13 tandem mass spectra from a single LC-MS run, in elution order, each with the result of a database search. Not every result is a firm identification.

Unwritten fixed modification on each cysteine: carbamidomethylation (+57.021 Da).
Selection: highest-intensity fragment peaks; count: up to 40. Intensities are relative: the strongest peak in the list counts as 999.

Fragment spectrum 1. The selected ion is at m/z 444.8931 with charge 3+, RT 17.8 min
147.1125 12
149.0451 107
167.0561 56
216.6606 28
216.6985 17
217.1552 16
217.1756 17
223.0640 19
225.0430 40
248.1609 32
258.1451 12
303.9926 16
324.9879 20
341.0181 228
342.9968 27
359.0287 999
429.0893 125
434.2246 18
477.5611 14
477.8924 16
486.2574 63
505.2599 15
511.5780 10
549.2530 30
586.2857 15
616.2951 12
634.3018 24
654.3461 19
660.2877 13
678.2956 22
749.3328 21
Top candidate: KAQEELEEQTK
Certainty: 0.90
Elemental formula: C55H93N15O23
Theoretical neutral mass: 1331.6569 Da
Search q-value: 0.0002
Annotation:
| m/z | ion |
|---|---|
| 248.1609 | y(2) |
| 634.3018 | y(5) |
| 586.2857 | b(5) |
| 505.2599 | y(4) |
| 147.1125 | y(1) |
| 616.2951 | y(5)-H2O |

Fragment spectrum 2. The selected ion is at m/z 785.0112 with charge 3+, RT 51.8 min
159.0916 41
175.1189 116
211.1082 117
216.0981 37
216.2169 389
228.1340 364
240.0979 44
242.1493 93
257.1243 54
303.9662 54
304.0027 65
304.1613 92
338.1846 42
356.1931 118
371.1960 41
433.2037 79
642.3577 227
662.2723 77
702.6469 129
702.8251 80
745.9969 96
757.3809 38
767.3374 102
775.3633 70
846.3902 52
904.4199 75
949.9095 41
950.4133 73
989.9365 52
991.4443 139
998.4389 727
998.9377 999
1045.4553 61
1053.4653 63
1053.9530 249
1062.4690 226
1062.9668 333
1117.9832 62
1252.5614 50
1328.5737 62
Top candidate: AAVESDSSGPAENFSM[+15.9949]DPQLER
Certainty: 0.90
Elemental formula: C96H149N27O40S
Theoretical neutral mass: 2352.0176 Da
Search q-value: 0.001
Annotation:
| m/z | ion |
|---|---|
| 642.3577 | y(5) |
| 991.4443 | y(8) |
| 175.1189 | y(1) |
| 242.1493 | b(3) |
| 304.1613 | y(2) |
| 904.4199 | y(7) |
| 1252.5614 | y(10) |
| 371.1960 | b(4) |
| 757.3809 | y(6) |

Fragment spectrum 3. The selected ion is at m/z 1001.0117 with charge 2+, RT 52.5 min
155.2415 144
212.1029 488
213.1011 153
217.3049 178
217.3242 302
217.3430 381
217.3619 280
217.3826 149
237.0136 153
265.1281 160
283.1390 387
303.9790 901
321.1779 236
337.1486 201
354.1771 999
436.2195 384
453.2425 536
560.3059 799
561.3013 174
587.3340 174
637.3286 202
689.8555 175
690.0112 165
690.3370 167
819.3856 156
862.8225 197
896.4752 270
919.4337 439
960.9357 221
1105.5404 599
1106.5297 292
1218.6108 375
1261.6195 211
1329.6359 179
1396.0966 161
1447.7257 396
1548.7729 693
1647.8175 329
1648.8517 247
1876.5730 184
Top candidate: NPAAVTTQLSVTEEPAASSK
Certainty: 0.99
Elemental formula: C84H141N23O33
Theoretical neutral mass: 2000.0062 Da
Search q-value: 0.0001
Annotation:
| m/z | ion |
|---|---|
| 354.1771 | b(4) |
| 560.3059 | y(6) |
| 1548.7729 | y(15) |
| 1105.5404 | y(11) |
| 453.2425 | b(5) |
| 212.1029 | b(2) |
| 919.4337 | y(9) |
| 1447.7257 | y(14) |
| 283.1390 | b(3) |
| 436.2195 | b(5)-NH3 |
| 1218.6108 | y(12) |
| 1647.8175 | y(16) |
| 896.4752 | b(9) |
| 321.1779 | y(3) |
| 637.3286 | b(7)-H2O |
| 337.1486 | b(4)-NH3 |
| 1329.6359 | y(13)-NH3 |
| 265.1281 | b(3)-H2O |

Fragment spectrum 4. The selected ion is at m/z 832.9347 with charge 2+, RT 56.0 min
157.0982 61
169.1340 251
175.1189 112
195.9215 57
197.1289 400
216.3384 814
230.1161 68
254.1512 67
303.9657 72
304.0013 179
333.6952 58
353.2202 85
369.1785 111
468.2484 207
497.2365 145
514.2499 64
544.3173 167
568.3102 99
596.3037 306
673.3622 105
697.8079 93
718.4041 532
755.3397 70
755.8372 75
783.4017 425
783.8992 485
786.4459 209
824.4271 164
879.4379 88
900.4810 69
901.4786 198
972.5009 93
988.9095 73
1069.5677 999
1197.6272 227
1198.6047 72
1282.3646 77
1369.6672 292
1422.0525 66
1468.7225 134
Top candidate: VPVGDQPADIEQQIR
Certainty: 0.99
Elemental formula: C71H117N21O25
Theoretical neutral mass: 1663.8529 Da
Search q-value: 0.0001
Annotation:
| m/z | ion |
|---|---|
| 1069.5677 | y(9) |
| 783.8992 | y(14)++ M+1 |
| 783.4017 | y(14)++ |
| 197.1289 | b(2) |
| 596.3037 | b(6) |
| 1369.6672 | y(12) |
| 169.1340 | a(2) |
| 1197.6272 | y(10) |
| 786.4459 | y(6) |
| 468.2484 | b(5) |
| 901.4786 | y(7) |
| 544.3173 | y(4) |
| 824.4271 | p-NH3++ |
| 497.2365 | PVGDQ internal |
| 1468.7225 | y(13) |
| 175.1189 | y(1) |
| 369.1785 | PVGD internal |
| 673.3622 | y(5) |
| 568.3102 | a(6) |
| 972.5009 | y(8) |
| 879.4379 | b(9) |
| 353.2202 | b(4) |
| 254.1512 | PVG internal |
| 157.0982 | VG internal |

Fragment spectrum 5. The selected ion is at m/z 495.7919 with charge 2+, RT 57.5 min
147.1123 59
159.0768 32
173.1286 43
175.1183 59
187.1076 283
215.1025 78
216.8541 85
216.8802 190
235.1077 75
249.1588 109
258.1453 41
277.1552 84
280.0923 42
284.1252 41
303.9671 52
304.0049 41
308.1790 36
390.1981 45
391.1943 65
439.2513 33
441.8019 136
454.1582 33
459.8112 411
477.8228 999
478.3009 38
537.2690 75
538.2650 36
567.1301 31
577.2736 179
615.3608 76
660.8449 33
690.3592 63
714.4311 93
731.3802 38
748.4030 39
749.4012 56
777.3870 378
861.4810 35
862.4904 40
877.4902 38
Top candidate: LYVHAFLK
Certainty: 0.90
Elemental formula: C50H75N11O10
Theoretical neutral mass: 989.5698 Da
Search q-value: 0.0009
Annotation:
| m/z | ion |
|---|---|
| 249.1588 | a(2) |
| 714.4311 | y(6) |
| 277.1552 | b(2) |
| 615.3608 | y(5) |
| 147.1123 | y(1) |
| 731.3802 | b(6) |
| 478.3009 | y(4) |
| 877.4902 | y(7) |
| 308.1790 | y(5)++ |
| 439.2513 | y(7)++ |

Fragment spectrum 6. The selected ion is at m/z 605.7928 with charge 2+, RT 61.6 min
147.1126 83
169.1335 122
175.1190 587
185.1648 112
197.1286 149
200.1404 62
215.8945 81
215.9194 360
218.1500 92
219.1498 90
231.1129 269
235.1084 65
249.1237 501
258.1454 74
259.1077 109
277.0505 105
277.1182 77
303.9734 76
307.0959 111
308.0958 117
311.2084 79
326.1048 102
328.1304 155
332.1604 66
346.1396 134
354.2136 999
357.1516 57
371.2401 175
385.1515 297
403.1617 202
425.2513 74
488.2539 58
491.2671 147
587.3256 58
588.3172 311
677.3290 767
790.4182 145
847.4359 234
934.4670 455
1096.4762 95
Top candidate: EFSGLADCLAK
Certainty: 0.99
Elemental formula: C52H83N13O18S
Theoretical neutral mass: 1209.5700 Da
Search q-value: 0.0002
Annotation:
| m/z | ion |
|---|---|
| 677.3290 | y(6) |
| 249.1237 | a(2) |
| 934.4670 | y(9) |
| 847.4359 | y(8) |
| 403.1617 | b(4)-H2O |
| 491.2671 | y(4) |
| 790.4182 | y(7) |
| 346.1396 | b(3)-H2O |
| 259.1077 | b(2)-H2O |
| 218.1500 | y(2) |
| 147.1126 | y(1) |
| 277.1182 | b(2) |
| 258.1454 | SGL internal |
| 200.1404 | y(2)-H2O |

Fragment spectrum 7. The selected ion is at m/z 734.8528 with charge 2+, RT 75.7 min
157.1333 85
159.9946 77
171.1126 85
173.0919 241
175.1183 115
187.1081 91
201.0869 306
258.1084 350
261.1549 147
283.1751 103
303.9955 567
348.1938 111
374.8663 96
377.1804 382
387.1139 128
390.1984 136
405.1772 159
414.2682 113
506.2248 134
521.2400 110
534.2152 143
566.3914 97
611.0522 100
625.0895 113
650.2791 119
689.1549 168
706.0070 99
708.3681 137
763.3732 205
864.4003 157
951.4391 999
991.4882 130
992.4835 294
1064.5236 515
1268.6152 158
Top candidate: AEGFISTLEMEGGK
Certainty: 0.99
Elemental formula: C63H101N15O23S
Theoretical neutral mass: 1467.6915 Da
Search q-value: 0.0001
Annotation:
| m/z | ion |
|---|---|
| 951.4391 | y(9) |
| 1064.5236 | y(10) |
| 377.1804 | a(4) |
| 258.1084 | b(3) |
| 201.0869 | b(2) |
| 173.0919 | a(2) |
| 763.3732 | y(7) |
| 405.1772 | b(4) |
| 1268.6152 | y(12) |
| 864.4003 | y(8) |
| 261.1549 | y(3) |
| 390.1984 | y(4) |
| 650.2791 | y(6) |
| 348.1938 | FIS internal |
| 521.2400 | y(5) |
| 187.1081 | y(2)-NH3 |

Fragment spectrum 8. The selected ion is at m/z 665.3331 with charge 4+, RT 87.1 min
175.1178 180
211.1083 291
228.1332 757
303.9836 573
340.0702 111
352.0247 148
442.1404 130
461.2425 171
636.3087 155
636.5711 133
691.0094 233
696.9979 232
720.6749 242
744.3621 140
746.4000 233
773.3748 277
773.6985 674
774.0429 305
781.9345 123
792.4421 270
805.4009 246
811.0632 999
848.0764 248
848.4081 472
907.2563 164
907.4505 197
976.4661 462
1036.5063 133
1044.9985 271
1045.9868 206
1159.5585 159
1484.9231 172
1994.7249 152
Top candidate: VQISAAHTDEDIDRTVDAFIQTGR
Certainty: 0.90
Elemental formula: C112H180N34O41
Theoretical neutral mass: 2657.3045 Da
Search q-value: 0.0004
Annotation:
| m/z | ion |
|---|---|
| 811.0632 | y(22)+++ |
| 228.1332 | b(2) |
| 976.4661 | y(17)++ |
| 211.1083 | b(2)-NH3 |
| 773.3748 | y(21)+++ |
| 1044.9985 | y(18)++ |
| 792.4421 | y(7) |
| 720.6749 | y(19)+++ |
| 746.4000 | y(13)++ |
| 696.9979 | y(18)+++ |
| 907.4505 | y(8) |
| 175.1178 | y(1) |
| 461.2425 | y(4) |
| 1159.5585 | y(21)++ |
| 744.3621 | y(20)+++ |
| 1036.5063 | y(18)-NH3++ |

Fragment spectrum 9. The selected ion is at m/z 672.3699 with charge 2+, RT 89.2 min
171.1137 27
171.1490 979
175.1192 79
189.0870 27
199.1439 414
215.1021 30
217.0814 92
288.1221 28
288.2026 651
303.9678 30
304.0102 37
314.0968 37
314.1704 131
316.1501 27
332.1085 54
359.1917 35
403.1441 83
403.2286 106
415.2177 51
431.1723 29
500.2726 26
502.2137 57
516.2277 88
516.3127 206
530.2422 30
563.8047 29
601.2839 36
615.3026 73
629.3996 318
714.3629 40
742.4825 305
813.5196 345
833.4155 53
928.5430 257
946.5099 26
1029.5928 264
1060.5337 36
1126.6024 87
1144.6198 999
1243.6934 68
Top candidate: IGLNLFNVNPDK
Certainty: 0.90
Elemental formula: C61H98N16O18
Theoretical neutral mass: 1342.7245 Da
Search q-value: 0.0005
Annotation:
| m/z | ion |
|---|---|
| 833.4155 | y(7) |
| 1060.5337 | y(9) |
| 359.1917 | y(3) |
| 171.1137 | b(2) |
| 946.5099 | y(8) |
Probable second peptide in the scan: VVDTDALIIDLR, charge 2, m/z 671.88; its peaks: y(1) 175.1192, b(2) 199.1439, y(2) 288.2026, b(3) 314.1704, y(3) 403.2286, b(4) 415.2177, y(4) 516.3127, b(5) 530.2422, b(6) 601.2839, y(5) 629.3996, b(7) 714.3629, y(6) 742.4825, y(7) 813.5196, y(8) 928.5430, y(9) 1029.5928, y(10) 1144.6198, y(11) 1243.6934

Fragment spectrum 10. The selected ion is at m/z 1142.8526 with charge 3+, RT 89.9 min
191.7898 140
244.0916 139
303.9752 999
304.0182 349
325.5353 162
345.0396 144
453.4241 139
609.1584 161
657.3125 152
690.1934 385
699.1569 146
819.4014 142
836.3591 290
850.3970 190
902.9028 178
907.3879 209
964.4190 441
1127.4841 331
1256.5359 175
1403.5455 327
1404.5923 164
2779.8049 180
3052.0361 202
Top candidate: MLGAHILGSGAGEM[+15.9949]INEAALAM[+15.9949]EYGASCEDVAR
Certainty: 0.35
Also possible: M[+15.9949]LGAHILGSGAGEMINEAALAM[+15.9949]EYGASCEDVAR (0.15); M[+15.9949]LGAHILGSGAGEM[+15.9949]INEAALAMEYGASCEDVAR (0.05)
Same sequence; the site is what is uncertain.
Annotation (first sequence):
| m/z | ion |
|---|---|
| 964.4190 | y(9) |
| 1127.4841 | y(10) |
| 1403.5455 | y(12) |
| 836.3591 | y(7) |
| 907.3879 | y(8) |
| 1256.5359 | y(11) |

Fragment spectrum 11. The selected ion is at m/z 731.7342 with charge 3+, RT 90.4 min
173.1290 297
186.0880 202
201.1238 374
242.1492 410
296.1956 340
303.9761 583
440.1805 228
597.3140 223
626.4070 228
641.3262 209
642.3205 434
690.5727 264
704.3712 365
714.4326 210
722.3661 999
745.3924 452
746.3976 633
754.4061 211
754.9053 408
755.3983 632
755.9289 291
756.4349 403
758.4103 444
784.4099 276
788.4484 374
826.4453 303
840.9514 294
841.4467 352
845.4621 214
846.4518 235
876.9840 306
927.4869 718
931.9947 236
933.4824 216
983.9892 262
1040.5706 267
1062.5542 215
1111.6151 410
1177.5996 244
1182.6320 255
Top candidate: VTLQAIGAQEAALTAIAAHTDK
Certainty: 0.90
Elemental formula: C95H161N27O32
Theoretical neutral mass: 2192.1801 Da
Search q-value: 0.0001
Annotation:
| m/z | ion |
|---|---|
| 927.4869 | y(9) |
| 755.3983 | y(7) |
| 642.3205 | y(6) |
| 1111.6151 | y(11) |
| 242.1492 | AIG internal |
| 201.1238 | b(2) |
| 841.4467 | y(17)++ M+1 |
| 296.1956 | b(3)-H2O |
| 826.4453 | y(8) |
| 173.1290 | a(2) |
| 840.9514 | y(17)++ |
| 784.4099 | y(16)++ |
| 1040.5706 | y(10) |
| 1182.6320 | y(12) |
| 931.9947 | y(19)-NH3++ |

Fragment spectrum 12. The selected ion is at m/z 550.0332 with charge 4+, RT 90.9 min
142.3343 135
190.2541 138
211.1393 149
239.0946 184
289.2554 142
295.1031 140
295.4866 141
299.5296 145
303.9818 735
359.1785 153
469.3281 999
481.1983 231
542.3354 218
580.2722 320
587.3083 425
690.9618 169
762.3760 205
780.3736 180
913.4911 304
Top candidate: DHDIVISMLPYSFHPQVAK
Certainty: 0.90
Elemental formula: C101H153N25O28S
Theoretical neutral mass: 2196.1038 Da
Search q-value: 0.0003
Annotation:
| m/z | ion |
|---|---|
| 587.3083 | y(10)++ |
| 580.2722 | b(5) |
| 913.4911 | y(8) |
| 481.1983 | b(4) |
| 542.3354 | y(5) |
| 762.3760 | b(7)-H2O |
| 780.3736 | b(7) |

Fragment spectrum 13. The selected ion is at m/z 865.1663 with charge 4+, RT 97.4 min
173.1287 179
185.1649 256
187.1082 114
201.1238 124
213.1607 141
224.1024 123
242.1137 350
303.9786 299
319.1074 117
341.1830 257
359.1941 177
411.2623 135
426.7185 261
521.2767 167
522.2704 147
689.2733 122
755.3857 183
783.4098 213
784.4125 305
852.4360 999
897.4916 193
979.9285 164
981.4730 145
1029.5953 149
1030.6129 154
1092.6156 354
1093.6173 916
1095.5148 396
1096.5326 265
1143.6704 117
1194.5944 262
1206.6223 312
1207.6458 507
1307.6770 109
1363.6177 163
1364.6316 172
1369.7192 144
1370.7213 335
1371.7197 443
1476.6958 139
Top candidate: VITVEDHYYEGGLGEAVCSAIVNEPGFTFQR
Certainty: 0.90
Elemental formula: C154H229N39O50S
Theoretical neutral mass: 3456.6296 Da
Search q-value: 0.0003
Annotation:
| m/z | ion |
|---|---|
| 852.4360 | y(7) |
| 1095.5148 | y(9) |
| 1096.5326 | y(21)-NH3++ |
| 1194.5944 | y(10) |
| 426.7185 | y(7)++ |
| 185.1649 | a(2) |
| 755.3857 | y(6) |
| 1364.6316 | b(12) M+1 |
| 1363.6177 | b(12) |
| 981.4730 | y(8) |
| 213.1607 | b(2) |
| 1476.6958 | b(13) |
| 319.1074 | CSA internal |
| 1307.6770 | y(11) |
Probable second peptide in the scan: ASTVYNPVIYVLM[+15.9949]NK, charge 2, m/z 864.46; its peaks: b(4) 359.1941, y(4) 521.2767, y(6) 783.4098, y(9) 1092.6156, y(11) 1369.7192

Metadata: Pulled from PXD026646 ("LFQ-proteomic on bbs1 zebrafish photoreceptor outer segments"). Species sampled: Danio rerio. Recorded for this sample: material: photoreceptor outer segments (retina); genotype: bbs1 knockout; time: adult, 5 months; extract: sucrose gradient enriched outer segments. Proteins were proteolysed with trypsin. The instrument in this experiment was Q Exactive HF; ions were fragmented by HCD.